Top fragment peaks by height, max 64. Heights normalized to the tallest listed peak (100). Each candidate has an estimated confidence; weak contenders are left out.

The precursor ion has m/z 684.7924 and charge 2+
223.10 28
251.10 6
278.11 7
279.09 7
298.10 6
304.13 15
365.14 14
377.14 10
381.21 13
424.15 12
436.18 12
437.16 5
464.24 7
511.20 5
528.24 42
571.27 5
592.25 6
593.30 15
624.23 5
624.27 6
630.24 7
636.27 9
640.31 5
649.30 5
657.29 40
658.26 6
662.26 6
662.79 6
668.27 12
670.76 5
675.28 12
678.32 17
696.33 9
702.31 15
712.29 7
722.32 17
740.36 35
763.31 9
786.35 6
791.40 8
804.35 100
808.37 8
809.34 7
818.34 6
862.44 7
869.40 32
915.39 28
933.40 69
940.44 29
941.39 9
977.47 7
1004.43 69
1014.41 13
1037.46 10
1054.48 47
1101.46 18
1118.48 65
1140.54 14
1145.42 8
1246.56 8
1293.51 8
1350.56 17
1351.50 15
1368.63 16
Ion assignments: 381.21: y3 +FSK; 528.24: y4 +M[+15.9949]; 657.29: y5 +E; 804.35: y6 +F; 933.40: y7 +E; 1004.43: y8 +A; 1118.48: y9 +N; 251.10: b2 +SY; 365.14: b3 +N; 436.18: b4 +A; 712.29: b6 +EF; 464.24: y4-CH4SO; 740.36: y6-CH4SO; 786.35: y6-H2O; 869.40: y7-CH4SO; 915.39: y7-H2O; 940.44: y8-CH4SO; 1054.48: y9-CH4SO; 1101.46: y9-NH3; 223.10: a2; 278.11: int(YN); 424.15: int(FEM[+15.9949])
Top candidate: SYNAEFEM[+15.9949]FSK
Probability correct: 99%
Other candidates: n/a
Modified residues: oxidation on M8
Elemental formula: C61H85N13O21S
Theoretical neutral mass: 1367.5704 Da
Matched intensity: 64%
Bond coverage: 7 of 10
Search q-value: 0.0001
Precursor neutral mass: 1367.570 Da

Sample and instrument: The digestion used trypsin. The instrument was timsTOF Pro.